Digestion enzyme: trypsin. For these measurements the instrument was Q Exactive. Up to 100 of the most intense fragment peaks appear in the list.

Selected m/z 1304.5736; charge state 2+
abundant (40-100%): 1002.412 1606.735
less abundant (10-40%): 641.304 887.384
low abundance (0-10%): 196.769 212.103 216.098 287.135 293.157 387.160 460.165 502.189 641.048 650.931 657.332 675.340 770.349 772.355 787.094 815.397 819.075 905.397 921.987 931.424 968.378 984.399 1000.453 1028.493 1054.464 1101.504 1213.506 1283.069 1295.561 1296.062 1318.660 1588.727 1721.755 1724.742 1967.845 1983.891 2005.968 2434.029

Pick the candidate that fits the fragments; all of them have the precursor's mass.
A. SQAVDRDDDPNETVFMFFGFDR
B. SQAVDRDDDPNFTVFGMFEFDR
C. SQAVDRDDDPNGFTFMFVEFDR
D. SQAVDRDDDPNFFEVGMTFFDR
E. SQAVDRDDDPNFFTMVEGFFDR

Option E: SQAVDRDDDPNFFTMVEGFFDR. How many b and y ions does each candidate match? 13 for A, 11 for B, 11 for C, 12 for D and 16 for E.

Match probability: 99%
Interpreted peaks: b9 at 1002.412 | y13 at 1606.735 | b8 at 887.384 | y5 at 641.304 | int DRDD at 502.189 | y14 at 1721.755 | b21 at 2434.029 | b17 at 1967.845 | y17++ at 1054.464 | precursor-NH3++ at 1296.062 | b3 at 287.135 | b7 at 772.355 | y9 at 1101.504 | b2 at 216.098 | y13-H2O at 1588.727 | b6 at 657.332 | y8 at 1000.453 | y6 at 770.349 | b11 at 1213.506 | int DRD at 387.160 | b9-H2O at 984.399 | precursor-H2O++ at 1295.561 | int PN at 212.103